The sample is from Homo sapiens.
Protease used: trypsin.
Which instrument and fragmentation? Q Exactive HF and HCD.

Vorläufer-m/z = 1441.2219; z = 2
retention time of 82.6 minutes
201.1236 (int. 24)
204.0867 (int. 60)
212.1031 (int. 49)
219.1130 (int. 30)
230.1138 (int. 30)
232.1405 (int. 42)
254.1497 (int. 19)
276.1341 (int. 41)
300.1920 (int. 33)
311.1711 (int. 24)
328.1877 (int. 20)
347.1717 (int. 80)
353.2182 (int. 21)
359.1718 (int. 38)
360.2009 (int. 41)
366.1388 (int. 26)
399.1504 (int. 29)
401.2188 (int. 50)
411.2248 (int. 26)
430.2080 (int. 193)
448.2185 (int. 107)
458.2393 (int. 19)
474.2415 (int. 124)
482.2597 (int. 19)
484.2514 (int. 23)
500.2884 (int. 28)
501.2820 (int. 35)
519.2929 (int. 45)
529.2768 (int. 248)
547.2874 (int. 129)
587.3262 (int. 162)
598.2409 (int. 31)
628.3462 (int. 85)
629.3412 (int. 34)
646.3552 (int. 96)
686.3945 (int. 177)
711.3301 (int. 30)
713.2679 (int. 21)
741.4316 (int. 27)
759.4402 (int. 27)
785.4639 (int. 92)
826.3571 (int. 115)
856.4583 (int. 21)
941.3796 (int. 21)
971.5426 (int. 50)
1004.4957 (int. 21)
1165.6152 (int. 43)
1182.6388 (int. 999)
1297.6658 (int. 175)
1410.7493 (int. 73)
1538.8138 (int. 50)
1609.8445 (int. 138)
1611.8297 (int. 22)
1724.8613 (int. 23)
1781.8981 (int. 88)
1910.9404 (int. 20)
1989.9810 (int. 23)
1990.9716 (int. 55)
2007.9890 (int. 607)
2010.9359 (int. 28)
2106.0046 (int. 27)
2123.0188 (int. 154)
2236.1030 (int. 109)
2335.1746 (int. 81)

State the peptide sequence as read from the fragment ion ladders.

A precursor at m/z 1441.2219 with charge 2+ means a neutral mass of 2880.429 Da.

y series | from C-terminus | start H2O + H+ (19.018):
y2 232.1405: +213.1227 = tentatively G + R, or N + V, order unknown
y3 360.2009: +128.0604 = Q
y4 474.2415: +114.0406 = N
y5 587.3262: +113.0847 = L/I
y6 686.3945: +99.0683 = V
y7 785.4639: +99.0694 = V
y8 971.5426: +186.0787 = W
y10 1182.6388: +211.0962 = tentatively N + P, order unknown
y11 1297.6658: +115.0270 = D
y12 1410.7493: +113.0835 = L/I
y13 1538.8138: +128.0645 = Q
y14 1609.8445: +71.0307 = A
y15 1724.8613: +115.0168 = D
y16 1781.8981: +57.0368 = G
y18 2007.9890: +226.0909 = tentatively E + P, order unknown
y19 2123.0188: +115.0298 = D
y20 2236.1030: +113.0842 = L/I
y21 2335.1746: +99.0716 = V
Interval from the last y ion to the full peptide (MH+): 546.26 = a gap (residues unknown)

From a start of one proton (1.007), the b ions read from the N-terminal end:
b2 219.1130: +218.1057 = tentatively A + F, order unknown
b3 347.1717: +128.0587 = Q
b4 448.2185: +101.0468 = T
b5 547.2874: +99.0689 = V
b6 646.3552: +99.0678 = V
b7 759.4402: +113.0850 = L/I

Reading, N- to C-terminus: (218.1057 Da)QTVVLD(226.0909 Da)GDAQLD(211.0962 Da)WVVLNQ(213.1227 Da) (unresolved stretches are given as masses). Any L could be I.

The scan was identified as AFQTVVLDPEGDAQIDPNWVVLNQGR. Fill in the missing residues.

The gap of 218.1057 is AF, calculated 218.106.
The gap of 226.0909 is PE, calculated 226.095.
The gap of 211.0962 is PN, calculated 211.096.
The gap of 213.1227 is GR, calculated 213.123.
Whole peptide: calculated 2880.441 Da, measured 2880.429.

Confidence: 99%
Fragment annotation: {"int TV": 201.12, "int PN": 212.10, "b2": 219.11, "int QT": 230.11, "y2": 232.14, "int FQ": 276.13, "int TVV": 300.19, "int VLD": 328.19, "b3": 347.17, "y3": 360.20, "int DPEG": 399.15, "b4-H2O": 430.21, "b4": 448.22, "y4": 474.24, "a5": 519.29, "b5-H2O": 529.28, "b5": 547.29, "y5": 587.33, "b6-H2O": 628.35, "b6": 646.36, "y6": 686.39, "b7-H2O": 741.43, "b7": 759.44, "y7": 785.46, "b8-H2O": 856.46, "y8": 971.54, "y18(2+)": 1004.50, "y10-NH3": 1165.62, "y10": 1182.64, "y11": 1297.67, "y12": 1410.75, "y13": 1538.81, "y14": 1609.84, "y15": 1724.86, "y16": 1781.90, "y18-H2O": 1989.98, "y18-NH3": 1990.97, "y18": 2007.99, "y19-NH3": 2106.00, "y19": 2123.02, "y20": 2236.10, "y21": 2335.17}